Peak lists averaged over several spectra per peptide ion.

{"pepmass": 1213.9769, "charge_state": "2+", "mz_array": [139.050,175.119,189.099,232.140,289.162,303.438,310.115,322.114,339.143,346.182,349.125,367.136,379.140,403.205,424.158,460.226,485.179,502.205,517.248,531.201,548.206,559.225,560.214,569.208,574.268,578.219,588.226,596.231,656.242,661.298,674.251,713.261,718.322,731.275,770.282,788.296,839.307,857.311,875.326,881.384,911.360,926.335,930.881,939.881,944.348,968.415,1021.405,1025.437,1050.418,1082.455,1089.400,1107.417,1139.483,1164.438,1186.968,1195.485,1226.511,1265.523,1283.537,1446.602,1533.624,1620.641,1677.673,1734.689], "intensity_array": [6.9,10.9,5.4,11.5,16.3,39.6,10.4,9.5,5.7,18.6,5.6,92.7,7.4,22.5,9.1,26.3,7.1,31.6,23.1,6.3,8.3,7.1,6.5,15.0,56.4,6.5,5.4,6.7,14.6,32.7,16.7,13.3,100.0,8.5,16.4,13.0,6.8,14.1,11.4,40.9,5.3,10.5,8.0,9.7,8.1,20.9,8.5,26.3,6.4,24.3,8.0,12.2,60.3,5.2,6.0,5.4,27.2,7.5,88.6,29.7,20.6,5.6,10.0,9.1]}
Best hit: (succ)-GGGGGYGSGGSSYGSGGGSYGSGGGGGGGR
Probability: 0.99
Intensity explained: 61% | Backbone bonds with an ion: 25 of 29 | Order taken from the database: G1-G5
Interpreted peaks: 175.119 y1 | 232.140 y2 | 289.162 y3 | 346.182 y4 | 403.205 y5 | 460.226 y6 | 517.248 y7 | 574.268 y8 | 661.298 y9 | 718.322 y10 | 881.384 y11 | 911.360 y23 2+ | 930.881 y24-H2O 2+ | 939.881 y24 2+ | 968.415 y12 | 1021.405 y25 2+ | 1025.437 y13 | 1082.455 y14 | 1139.483 y15 | 1226.511 y16 | 1265.523 y17-H2O | 1283.537 y17 | 1446.602 y18 | 1533.624 y19 | 1620.641 y20 | 1677.673 y21 | 1734.689 y22

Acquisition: Source species: Escherichia coli. Fragmentation | HCD.